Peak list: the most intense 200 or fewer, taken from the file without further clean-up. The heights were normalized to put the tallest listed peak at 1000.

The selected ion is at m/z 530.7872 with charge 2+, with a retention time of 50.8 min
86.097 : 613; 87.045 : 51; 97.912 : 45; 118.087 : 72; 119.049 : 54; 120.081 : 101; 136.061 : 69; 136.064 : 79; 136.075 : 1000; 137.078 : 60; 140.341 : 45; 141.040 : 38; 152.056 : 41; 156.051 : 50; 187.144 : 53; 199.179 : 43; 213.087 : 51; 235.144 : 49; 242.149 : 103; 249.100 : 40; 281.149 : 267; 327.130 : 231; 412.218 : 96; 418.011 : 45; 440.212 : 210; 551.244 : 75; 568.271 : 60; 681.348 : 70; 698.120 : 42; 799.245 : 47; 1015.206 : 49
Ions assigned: 118.09 y1; 281.15 y2; 242.15 b2; 568.27 b5; 681.35 b6; 551.24 b5-NH3; 213.09 internal PD; 327.13 internal PDN; 440.21 internal PDNI; 86.10 immonium L/I; 136.08 immonium Y; 137.08 immonium Y iso1
Plausible peptides: {"IQPDNIVYV": 0.99}
Modified residues: none | Elemental formula: C49H77N11O15 | Mass error: -0.2 ppm | Matched intensity: 73% | Backbone bonds with an ion: 5 of 8 | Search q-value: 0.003 | Protein: Signal recognition particle subunit SRP54 (SRP54, P61011) | Residues: 212-220 | Taxon: Homo sapiens | Residues the ladder does not order: I1-Q2, P3-N5

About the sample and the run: The sample originates from Homo sapiens. Sample conditions: material: kidney tumour tissue; clinical group: renal cell carcinoma; extract: HLA class I immunopeptides (W6/32 immunoprecipitation); fraction: 4. No protease was added before measurement. Instrument for these spectra: Q Exactive HF.